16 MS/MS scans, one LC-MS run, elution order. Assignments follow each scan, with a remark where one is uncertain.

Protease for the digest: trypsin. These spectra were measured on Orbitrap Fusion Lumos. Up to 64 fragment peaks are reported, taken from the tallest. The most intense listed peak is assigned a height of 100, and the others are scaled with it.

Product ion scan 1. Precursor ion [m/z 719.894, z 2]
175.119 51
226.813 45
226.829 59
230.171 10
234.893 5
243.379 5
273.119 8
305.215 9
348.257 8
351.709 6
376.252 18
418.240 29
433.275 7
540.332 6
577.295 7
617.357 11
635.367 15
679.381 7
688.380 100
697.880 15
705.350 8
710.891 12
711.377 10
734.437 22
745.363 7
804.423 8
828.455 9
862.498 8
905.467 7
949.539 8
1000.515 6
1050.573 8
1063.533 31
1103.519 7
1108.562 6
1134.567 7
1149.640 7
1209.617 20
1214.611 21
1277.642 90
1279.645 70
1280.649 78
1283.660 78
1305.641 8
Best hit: (+304.21)-AGTTVQSTVDR [99%]
Monoisotopic mass: 1437.7748 Da
Intensity explained: 27%
Interpreted peaks: 175.12 y1, 273.12 y2-NH3, 305.22 cleaved tag, 348.26 a1, 376.25 b1, 433.28 b2, 577.30 y5, 617.36 b4-H2O, 635.37 b4, 705.35 y6, 710.89 parent-H2O++, 711.38 parent-NH3++, 734.44 b5, 804.42 y7, 862.50 b6, 905.47 y8, 949.54 b7, 1050.57 b8, 1063.53 y10, 1149.64 b9

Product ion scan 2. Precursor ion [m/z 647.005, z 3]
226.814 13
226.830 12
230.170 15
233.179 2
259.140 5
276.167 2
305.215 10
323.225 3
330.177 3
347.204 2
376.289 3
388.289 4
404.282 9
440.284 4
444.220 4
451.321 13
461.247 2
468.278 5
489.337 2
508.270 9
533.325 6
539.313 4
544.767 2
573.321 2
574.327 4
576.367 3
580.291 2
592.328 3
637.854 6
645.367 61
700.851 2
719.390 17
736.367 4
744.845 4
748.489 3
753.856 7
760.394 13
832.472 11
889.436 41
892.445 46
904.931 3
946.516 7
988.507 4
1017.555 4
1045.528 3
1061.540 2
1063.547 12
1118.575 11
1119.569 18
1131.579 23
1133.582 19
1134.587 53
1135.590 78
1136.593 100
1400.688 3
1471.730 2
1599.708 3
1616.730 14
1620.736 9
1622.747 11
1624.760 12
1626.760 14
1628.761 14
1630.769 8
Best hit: unknown

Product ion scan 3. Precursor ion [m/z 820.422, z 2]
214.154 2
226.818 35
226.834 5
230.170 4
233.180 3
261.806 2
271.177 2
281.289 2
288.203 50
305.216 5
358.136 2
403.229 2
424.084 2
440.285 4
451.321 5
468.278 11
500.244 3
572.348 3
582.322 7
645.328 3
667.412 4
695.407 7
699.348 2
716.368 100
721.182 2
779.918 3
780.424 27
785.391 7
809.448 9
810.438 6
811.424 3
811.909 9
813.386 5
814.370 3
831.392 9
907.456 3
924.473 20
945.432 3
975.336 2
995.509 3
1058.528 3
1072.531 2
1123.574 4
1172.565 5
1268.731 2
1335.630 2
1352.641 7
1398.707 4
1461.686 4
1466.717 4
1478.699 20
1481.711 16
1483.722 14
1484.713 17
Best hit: (+304.21)-YNLNN(+0.98)AQNDLR [99%]
Monoisotopic mass: 1638.8286 Da
Intensity explained: 60%
Interpreted peaks: 271.18 y2-NH3, 288.20 y2, 305.22 cleaved tag, 358.14 QND internal, 403.23 y3, 440.29 a1, 468.28 b1, 500.24 y4-NH3, 582.32 b2, 645.33 y5, 667.41 a3, 695.41 b3, 699.35 y6-NH3, 716.37 y6, 809.45 b4, 811.42 parent-H2O++, 811.91 parent-NH3++, 813.39 y7-H2O, 814.37 y7-NH3, 831.39 y7, 907.46 b5-NH3, 924.47 b5, 945.43 y8, 995.51 b6, 1058.53 y9, 1123.57 b7, 1172.57 y10, 1352.64 b9

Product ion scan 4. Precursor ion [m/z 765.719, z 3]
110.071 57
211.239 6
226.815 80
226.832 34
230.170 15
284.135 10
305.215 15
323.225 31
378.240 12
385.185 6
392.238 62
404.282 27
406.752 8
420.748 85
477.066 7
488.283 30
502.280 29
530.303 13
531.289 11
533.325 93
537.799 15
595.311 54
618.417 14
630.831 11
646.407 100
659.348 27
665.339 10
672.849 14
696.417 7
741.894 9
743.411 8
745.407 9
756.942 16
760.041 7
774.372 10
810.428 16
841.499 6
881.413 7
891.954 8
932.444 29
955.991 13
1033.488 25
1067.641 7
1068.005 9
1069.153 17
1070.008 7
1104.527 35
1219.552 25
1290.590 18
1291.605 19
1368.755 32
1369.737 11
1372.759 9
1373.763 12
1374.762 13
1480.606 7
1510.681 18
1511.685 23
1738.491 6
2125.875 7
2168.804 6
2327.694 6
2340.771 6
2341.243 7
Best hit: (+304.21)-VEIHGYADATGTDEINQR via the M+2 peak [99%]
Monoisotopic mass: 2292.1307 Da
Intensity explained: 58%
Interpreted peaks: 110.07 imm(H), 305.22 cleaved tag, 392.24 b4++, 404.28 b1, 420.75 b5++, 502.28 b6++, 530.30 y4, 533.33 b2, 537.80 b7++, 595.31 b8++, 618.42 a3, 630.83 b9++, 646.41 b3, 659.35 y5, 774.37 y6, 932.44 y8, 1033.49 y9, 1104.53 y10, 1219.55 y11, 1290.59 y12, 1510.68 y14, 1511.69 y14 iso1

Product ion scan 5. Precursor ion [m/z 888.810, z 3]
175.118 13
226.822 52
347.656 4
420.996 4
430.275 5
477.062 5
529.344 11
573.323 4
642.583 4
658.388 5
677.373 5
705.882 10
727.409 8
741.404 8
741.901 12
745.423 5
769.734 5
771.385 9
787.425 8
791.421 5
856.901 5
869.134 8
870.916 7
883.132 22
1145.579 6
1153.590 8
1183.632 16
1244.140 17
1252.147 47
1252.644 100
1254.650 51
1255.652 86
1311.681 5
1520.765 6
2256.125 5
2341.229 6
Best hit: (+304.21)-AGK(+304.21)EEAHGAPLGEEEVALAR + a sodium ion in place of a proton (+21.982 Da) (site open) [90%]
Interpreted peaks: 175.12 y1, 430.28 y4, 529.34 y5, 573.32 b5++, 658.39 y6, 677.37 b7++, 705.88 b8++, 741.40 b9++, 741.90 b9++ iso1, 787.43 y7, 883.13 parent-NH3+++, 1153.59 b17++, 1183.63 y11, 1254.65 y12, 1311.68 y13

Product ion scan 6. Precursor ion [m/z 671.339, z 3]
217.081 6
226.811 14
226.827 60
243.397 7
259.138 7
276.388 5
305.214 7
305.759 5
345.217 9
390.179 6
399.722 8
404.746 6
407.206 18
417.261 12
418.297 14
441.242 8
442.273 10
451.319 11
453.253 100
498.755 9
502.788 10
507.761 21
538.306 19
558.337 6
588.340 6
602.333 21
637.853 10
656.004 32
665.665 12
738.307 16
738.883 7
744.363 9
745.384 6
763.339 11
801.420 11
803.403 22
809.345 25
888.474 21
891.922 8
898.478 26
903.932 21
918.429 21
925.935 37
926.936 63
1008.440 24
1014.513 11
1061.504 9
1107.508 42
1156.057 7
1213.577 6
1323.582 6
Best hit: (+304.21)-IRDTDVAQAS(+27.99)SEMTR [45%]; else (+304.21)-IRDTDVAQASS(+27.99)EMTR [45%]
The doubt is over which residue is modified.
Interpreted peaks for the first candidate: 217.08 DT internal, 259.14 y2-NH3, 305.21 cleaved tag, 345.22 b3++, 390.18 y3-NH3, 407.21 y3, 418.30 b1, 453.25 b5++, 502.79 b6++, 538.31 b7++, 602.33 b8++, 637.85 b9++, 665.67 parent-NH3+++, 738.31 y6, 738.88 b11++, 803.40 b12++, 809.35 y7, 888.47 b5-NH3, 1008.44 y9, 1107.51 y10, 1323.58 y12

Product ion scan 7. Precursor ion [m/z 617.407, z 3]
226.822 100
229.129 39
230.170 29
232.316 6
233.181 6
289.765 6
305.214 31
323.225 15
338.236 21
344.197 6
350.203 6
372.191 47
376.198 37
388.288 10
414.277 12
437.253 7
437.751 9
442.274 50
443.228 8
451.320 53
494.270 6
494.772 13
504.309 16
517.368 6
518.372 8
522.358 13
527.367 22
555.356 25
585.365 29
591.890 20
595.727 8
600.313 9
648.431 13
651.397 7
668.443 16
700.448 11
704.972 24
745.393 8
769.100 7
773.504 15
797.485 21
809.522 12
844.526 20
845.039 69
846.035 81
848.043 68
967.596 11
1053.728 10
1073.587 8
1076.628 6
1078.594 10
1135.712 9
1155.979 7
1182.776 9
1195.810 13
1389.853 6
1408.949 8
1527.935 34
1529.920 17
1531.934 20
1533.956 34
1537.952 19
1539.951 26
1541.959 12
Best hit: (+304.21)-HILEGLK(+304.21)K(+304.21) [95%]; else (+304.21)-HLIEGIK(+304.21)K(+304.21) [5%]
The sequence fits with Ile and with Leu.
Monoisotopic mass: 1849.1971 Da
Intensity explained: 26%
Interpreted peaks for the first candidate: 305.21 cleaved tag, 414.28 a1, 442.27 b1, 451.32 y1, 527.37 y4++, 555.36 b2, 591.89 y5++, 648.43 y6++, 668.44 b3, 700.45 b7++, 704.97 y7++, 797.49 b4, 967.60 b6, 1053.73 y4, 1182.78 y5, 1408.95 y7

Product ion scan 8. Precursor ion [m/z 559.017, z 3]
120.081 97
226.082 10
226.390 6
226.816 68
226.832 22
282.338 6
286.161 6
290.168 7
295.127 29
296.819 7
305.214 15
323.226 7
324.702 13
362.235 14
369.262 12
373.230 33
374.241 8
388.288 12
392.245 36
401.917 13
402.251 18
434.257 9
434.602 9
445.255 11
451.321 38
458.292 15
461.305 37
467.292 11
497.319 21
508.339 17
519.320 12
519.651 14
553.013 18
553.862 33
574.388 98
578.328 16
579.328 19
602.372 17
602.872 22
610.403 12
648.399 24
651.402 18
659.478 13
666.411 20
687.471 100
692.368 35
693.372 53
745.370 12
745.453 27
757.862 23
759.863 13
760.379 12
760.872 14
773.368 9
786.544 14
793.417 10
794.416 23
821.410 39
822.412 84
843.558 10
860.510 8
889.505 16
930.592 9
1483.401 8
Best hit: (+304.21)-GVLLVGSPGT(-18.01)GK(+304.21) [80%]; else something unlisted [20%]
Interpreted peaks: 305.21 cleaved tag, 324.70 y4++, 362.24 b1, 373.23 y5++, 445.26 y7++, 451.32 y1, 461.31 b2, 508.34 y2, 553.01 parent-H2O+++, 574.39 b3, 648.40 y4, 659.48 a4, 687.47 b4, 745.45 y5, 786.54 b5, 843.56 b6, 889.51 y7, 930.59 b7

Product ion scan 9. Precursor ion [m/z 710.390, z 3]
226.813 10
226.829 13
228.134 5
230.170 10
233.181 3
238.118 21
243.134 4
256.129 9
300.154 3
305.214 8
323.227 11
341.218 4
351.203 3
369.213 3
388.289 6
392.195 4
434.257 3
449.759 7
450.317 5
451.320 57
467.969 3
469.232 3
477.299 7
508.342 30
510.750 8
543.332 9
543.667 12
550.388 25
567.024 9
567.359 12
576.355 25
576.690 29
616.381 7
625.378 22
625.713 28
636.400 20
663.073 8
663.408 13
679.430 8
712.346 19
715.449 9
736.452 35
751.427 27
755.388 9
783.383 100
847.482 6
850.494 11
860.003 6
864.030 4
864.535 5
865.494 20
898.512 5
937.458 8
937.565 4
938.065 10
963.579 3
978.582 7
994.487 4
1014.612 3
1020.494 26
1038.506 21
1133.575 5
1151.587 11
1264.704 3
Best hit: (+304.21)-ES(+27.99)YAPGTIIEGEVK(+304.21) [90%]
Monoisotopic mass: 2128.1549 Da
Intensity explained: 49%
Interpreted peaks: 238.12 PGT-H2O internal, 243.13 IE internal, 256.13 PGT internal, 300.15 IEG internal, 305.21 cleaved tag, 369.21 PGTI internal, 434.26 b1, 451.32 y1, 550.39 y2, 679.43 y3, 712.35 b3, 736.45 y4, 755.39 a4, 783.38 b4, 847.48 y5-H2O, 865.49 y5, 937.46 b6, 978.58 y6, 1020.49 b7-H2O, 1038.51 b7, 1133.58 b8-H2O, 1151.59 b8

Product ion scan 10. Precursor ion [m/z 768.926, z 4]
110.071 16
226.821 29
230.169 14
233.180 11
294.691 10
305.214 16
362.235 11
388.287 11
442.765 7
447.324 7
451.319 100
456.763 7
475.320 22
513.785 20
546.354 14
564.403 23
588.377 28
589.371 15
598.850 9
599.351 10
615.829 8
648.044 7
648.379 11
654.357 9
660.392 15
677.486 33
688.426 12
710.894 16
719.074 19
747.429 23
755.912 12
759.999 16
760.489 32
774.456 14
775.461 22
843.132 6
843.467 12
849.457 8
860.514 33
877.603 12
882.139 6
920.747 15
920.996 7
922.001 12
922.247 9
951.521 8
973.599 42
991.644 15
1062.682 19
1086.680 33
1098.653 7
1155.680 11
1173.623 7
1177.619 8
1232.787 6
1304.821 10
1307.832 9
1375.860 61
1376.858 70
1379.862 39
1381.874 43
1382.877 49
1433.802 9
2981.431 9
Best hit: (+304.21)-GNLVSHNFGPAQIFMGPAPEK(+304.21)PR [90%]
Monoisotopic mass: 3071.6624 Da
Intensity explained: 14%
Interpreted peaks: 110.07 imm(H), 305.21 cleaved tag, 362.24 b1, 456.76 b6++, 513.79 b7++, 589.37 b3, 615.83 b9++, 688.43 b4, 775.46 b5, 922.00 y14++, 1098.65 y7, 1155.68 y8, 1173.62 b8, 1433.80 y10

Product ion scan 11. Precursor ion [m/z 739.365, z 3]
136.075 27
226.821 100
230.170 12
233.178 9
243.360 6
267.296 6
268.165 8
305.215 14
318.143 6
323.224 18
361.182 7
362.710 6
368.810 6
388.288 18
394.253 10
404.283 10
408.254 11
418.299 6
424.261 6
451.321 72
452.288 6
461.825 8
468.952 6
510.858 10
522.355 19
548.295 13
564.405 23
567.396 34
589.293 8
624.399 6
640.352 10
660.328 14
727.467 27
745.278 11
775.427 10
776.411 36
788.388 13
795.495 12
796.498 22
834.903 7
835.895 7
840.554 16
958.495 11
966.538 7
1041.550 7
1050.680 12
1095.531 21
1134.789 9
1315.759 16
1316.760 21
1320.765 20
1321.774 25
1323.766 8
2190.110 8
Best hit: (+304.21)-GAN(+0.98)LDFGDYGLQAVEEGR [85%]; else something unlisted [15%]
Monoisotopic mass: 2215.0718 Da
Intensity explained: 20%
Interpreted peaks: 136.08 imm(Y), 305.22 cleaved tag, 361.18 y3, 548.30 b3, 589.29 y5, 660.33 y6, 776.41 b5, 788.39 y7, 834.90 y15++, 958.50 y9, 1095.53 b8

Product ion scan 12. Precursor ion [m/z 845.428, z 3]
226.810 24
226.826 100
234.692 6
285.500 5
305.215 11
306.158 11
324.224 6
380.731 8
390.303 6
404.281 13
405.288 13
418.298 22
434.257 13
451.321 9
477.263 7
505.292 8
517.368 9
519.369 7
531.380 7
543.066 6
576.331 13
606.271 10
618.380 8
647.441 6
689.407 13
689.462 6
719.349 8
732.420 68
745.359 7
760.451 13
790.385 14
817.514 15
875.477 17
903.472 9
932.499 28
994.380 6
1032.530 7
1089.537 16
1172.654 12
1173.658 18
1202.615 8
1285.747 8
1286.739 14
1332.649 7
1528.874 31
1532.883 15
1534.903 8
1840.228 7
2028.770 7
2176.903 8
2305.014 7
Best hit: (+304.21)-GDVLADGPSTDLGELALGQN(+0.98)MR [50%]; else (+304.21)-GDVLADGPSTDLGELALGQ(+0.98)NMR [45%]
The doubt is over which residue is modified.
Interpreted peaks for the first candidate: 305.22 cleaved tag, 306.16 y2, 477.26 b2, 576.33 b3, 606.27 y5, 689.41 b4, 719.35 y6, 760.45 b5, 790.39 y7, 875.48 b6, 903.47 y8, 932.50 b7, 1089.54 y10, 1202.62 y11, 1332.65 b11

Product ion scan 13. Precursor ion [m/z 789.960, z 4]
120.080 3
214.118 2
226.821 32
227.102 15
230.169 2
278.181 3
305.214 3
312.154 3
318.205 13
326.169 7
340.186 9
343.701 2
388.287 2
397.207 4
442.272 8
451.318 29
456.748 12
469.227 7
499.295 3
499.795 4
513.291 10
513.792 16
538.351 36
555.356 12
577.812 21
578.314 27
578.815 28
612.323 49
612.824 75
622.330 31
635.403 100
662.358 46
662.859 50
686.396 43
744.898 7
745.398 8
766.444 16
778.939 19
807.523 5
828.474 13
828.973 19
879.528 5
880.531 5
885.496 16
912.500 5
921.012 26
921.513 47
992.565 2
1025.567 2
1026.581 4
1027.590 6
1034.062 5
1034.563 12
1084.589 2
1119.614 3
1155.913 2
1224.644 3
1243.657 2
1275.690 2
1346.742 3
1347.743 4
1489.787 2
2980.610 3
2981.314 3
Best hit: (+304.21)-SIGGLGTTHFAPIVNAPEVAILGVSK(+304.21) [90%]
Monoisotopic mass: 3155.8204 Da
Intensity explained: 26%
Interpreted peaks: 120.08 imm(F), 305.21 cleaved tag, 451.32 y1, 538.35 y2, 778.94 b13++, 807.52 y5, 828.47 b14++, 828.97 b14++ iso1, 885.50 b15++, 912.50 b16-NH3++, 921.01 b16++, 921.51 b16++ iso1, 1034.06 b18++, 1034.56 b18++ iso1, 1275.69 b10, 1346.74 b11, 1347.74 b11 iso1

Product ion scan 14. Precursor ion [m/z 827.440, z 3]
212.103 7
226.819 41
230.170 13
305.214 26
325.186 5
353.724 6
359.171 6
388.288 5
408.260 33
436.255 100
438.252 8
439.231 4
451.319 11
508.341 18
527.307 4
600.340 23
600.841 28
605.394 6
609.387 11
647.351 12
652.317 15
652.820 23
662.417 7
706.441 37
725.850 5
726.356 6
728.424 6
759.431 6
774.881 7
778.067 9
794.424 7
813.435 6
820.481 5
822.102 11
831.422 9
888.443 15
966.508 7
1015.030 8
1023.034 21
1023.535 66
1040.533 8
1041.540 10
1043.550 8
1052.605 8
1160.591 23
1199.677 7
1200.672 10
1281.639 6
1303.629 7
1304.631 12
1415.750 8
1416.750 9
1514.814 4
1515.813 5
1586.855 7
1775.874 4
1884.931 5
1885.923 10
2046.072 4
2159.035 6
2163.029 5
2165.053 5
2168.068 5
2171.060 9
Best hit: no confident match

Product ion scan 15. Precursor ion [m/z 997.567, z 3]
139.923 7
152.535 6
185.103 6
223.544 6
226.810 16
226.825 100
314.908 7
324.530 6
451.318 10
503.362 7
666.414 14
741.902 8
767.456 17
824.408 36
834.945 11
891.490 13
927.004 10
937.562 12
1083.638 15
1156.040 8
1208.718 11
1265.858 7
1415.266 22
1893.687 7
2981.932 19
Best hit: (+304.21)-AGEFDPEK(+304.21)WIASLGITSQK(+304.21) via the M+1 peak [99%]
Monoisotopic mass: 2988.6742 Da
Intensity explained: 41%
Interpreted peaks: 451.32 y1, 666.41 y3, 741.90 b8++, 767.46 y4, 824.41 b5, 834.95 b9++, 891.49 b10++, 927.00 b11++, 937.56 y6, 1083.64 y14++, 1208.72 y9

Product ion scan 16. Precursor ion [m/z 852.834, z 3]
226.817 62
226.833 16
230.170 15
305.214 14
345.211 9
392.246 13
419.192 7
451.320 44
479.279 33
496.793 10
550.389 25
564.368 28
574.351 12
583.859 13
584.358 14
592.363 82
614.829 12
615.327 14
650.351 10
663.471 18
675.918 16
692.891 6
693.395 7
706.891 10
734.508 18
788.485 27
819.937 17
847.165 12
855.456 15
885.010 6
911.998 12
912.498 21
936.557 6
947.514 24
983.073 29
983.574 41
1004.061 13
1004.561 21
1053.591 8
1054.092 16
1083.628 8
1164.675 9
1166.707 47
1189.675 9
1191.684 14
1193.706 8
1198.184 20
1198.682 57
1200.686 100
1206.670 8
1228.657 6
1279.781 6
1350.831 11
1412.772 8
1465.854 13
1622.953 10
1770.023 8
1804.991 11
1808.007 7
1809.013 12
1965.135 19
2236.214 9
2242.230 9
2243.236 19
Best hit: (+304.21)-SSIPVFGVDALPEALALVK(+304.21), carrying a sodium ion in place of a proton (+21.982 Da) at an undetermined site [90%]
Interpreted peaks: 305.21 cleaved tag, 392.25 b1, 419.19 FGVD internal, 451.32 y1, 479.28 b2, 550.39 y2, 564.37 a3, 574.35 b3-H2O, 583.86 y8++, 584.36 y8++ iso1, 592.36 b3, 663.47 y3, 675.92 y10++, 734.51 y4, 788.49 b5, 847.17 parent-NH3+++, 885.01 y14++, 983.07 y16++, 983.57 y16++ iso1, 1166.71 y8, 1206.67 b9, 1279.78 y9, 1350.83 y10, 1465.85 y11, 1804.99 b15-H2O, 1965.14 y16